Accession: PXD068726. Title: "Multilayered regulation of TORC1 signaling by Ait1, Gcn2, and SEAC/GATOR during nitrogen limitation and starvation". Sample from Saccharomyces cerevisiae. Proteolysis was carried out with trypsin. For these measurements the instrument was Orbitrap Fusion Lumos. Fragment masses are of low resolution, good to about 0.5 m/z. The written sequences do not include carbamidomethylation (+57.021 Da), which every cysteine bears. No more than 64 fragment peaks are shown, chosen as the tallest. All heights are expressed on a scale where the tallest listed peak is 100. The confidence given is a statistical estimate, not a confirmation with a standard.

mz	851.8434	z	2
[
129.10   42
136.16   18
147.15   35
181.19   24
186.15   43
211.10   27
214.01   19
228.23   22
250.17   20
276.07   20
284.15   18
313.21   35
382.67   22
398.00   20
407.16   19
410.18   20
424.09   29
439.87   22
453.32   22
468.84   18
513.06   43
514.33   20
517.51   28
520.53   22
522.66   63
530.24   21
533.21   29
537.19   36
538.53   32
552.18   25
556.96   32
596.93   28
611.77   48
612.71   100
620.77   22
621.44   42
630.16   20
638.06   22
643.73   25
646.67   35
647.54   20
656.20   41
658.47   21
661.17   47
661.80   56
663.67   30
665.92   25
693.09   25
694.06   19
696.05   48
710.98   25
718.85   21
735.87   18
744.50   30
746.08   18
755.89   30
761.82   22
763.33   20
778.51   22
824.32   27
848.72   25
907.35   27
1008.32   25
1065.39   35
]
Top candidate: VQS[Phospho]DQGTEDQQMEK (confident)
PTMs: phosphorylation on S3
Chemical formula: C63H104N19O32PS
Mass error: +9.9 ppm
Cleavages seen: 7 of 13
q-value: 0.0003
Residues the ladder does not order: V1-Q2, S3-Q5, T7-E8, D9-Q11
Explained peaks:
  147.15 y1
  276.07 y2
  407.16 y3
  778.51 y6
  1008.32 y8
  1065.39 y9
  533.21 y9++
  228.23 b2
  638.06 b5
  129.10 y1-H2O
  211.10 b2-NH3
  907.35 y7 or b8-H2O